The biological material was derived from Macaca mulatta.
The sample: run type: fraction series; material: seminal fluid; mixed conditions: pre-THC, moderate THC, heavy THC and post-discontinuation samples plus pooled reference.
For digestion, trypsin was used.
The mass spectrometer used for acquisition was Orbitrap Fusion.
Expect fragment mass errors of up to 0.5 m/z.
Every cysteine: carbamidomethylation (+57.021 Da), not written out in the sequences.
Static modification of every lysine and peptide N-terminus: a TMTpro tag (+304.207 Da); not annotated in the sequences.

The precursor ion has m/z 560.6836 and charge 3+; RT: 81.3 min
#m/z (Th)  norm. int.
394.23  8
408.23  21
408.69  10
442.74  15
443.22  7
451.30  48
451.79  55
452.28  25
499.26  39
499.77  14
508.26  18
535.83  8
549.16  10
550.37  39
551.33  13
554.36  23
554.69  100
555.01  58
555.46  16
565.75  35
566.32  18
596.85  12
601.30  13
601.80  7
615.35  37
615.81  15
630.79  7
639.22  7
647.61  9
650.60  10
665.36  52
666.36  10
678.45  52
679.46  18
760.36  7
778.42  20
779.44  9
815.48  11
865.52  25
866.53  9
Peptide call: IFLHSLDVK
Estimated confidence: very high, 99%
Molecular formula: C67[13C]14H132N14[15N]4O19
Calculated mass: 1679.0267 Da
Explained intensity: 69%
Neutral mass: 1679.029 Da
Stretches of unproven order: I1-L3
Peak labels: 408.23 = b4^2+; 442.74 = b5-18^2+; 451.30 = y1; 451.79 = b5^2+; 499.26 = b6-18^2+; 508.26 = b6^2+; 550.37 = y2; 551.33 = y2 isotope; 554.69 = p-18^3+; 565.75 = b7^2+; 615.35 = b8^2+; 665.36 = y3; 666.36 = y3 isotope; 678.45 = b3; 679.46 = b3 isotope; 778.42 = y4; 779.44 = y4 isotope; 815.48 = b4; 865.52 = y5; 866.53 = y5 isotope